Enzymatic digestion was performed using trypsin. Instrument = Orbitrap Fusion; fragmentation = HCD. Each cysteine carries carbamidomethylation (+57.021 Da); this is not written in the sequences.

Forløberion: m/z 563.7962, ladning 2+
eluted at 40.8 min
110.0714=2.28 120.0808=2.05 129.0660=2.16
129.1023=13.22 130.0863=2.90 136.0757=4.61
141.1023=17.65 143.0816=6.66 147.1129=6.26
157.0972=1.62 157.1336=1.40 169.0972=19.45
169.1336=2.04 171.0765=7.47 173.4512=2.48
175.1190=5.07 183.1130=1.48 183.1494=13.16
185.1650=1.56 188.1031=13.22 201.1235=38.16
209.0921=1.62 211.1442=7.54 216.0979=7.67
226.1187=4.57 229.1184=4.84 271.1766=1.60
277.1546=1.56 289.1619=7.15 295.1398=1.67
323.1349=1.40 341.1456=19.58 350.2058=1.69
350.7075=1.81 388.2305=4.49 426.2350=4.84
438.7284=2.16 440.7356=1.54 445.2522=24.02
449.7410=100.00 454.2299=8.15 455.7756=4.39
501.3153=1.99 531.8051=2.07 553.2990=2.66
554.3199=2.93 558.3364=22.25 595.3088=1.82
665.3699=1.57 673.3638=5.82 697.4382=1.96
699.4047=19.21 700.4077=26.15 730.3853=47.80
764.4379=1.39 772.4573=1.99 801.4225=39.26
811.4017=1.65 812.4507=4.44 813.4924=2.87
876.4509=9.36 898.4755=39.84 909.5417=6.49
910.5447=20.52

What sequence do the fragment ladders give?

A precursor at m/z 563.7962 with charge 2+ means a neutral mass of 1125.578 Da.

y series, reading in from the C-terminus, initial value water plus a proton (19.018):
y1 175.1190: +156.1012 = R
y 289.1619: +114.0429 = tentatively N, or G + G
y 388.2305: +99.0686 = V
y 445.2522: +57.0217 = G
y 558.3364: +113.0842 = L/I
y 673.3638: +115.0274 = D
y 730.3853: +57.0215 = G
y 801.4225: +71.0372 = A
y 898.4755: +97.0530 = P
Remaining mass between the last y ion and MH+: 228.11 = possibly D + L/I, or E + V, or M + P

Start at 1.007 (a proton) and follow the b series from the N-terminus:
b2 229.1184: +228.1111 = possibly D + L/I, or E + V, or M + P
b 454.2299: +225.1115 = possibly P + Q

From these steps alone: [gap 228.1111]PAGDLGV[gap 114.0429]R. Mass does not tell L from I, so L stands for either.

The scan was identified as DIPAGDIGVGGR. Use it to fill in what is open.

228.1111 = DI (calculated 228.111)
114.0429 = GG (calculated 114.043)
Whole peptide: calculated 1125.578 Da, measured 1125.578.

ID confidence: 99%
Assignments:
129.0660 → internal AG
129.1023 → internal GV-CO
141.1023 → internal PA-CO
157.0972 → internal GV
169.0972 → internal PA
175.1190 → y1
183.1494 → internal IP-CO
201.1235 → a2
211.1442 → internal IP
226.1187 → internal PAG
229.1184 → b2
289.1619 → y3
341.1456 → internal PAGD
388.2305 → y4
426.2350 → a5
440.7356 → y10-H2O++
445.2522 → y5
449.7410 → y10++
454.2299 → b5
558.3364 → y6
673.3638 → y7
730.3853 → y8
801.4225 → y9
898.4755 → y10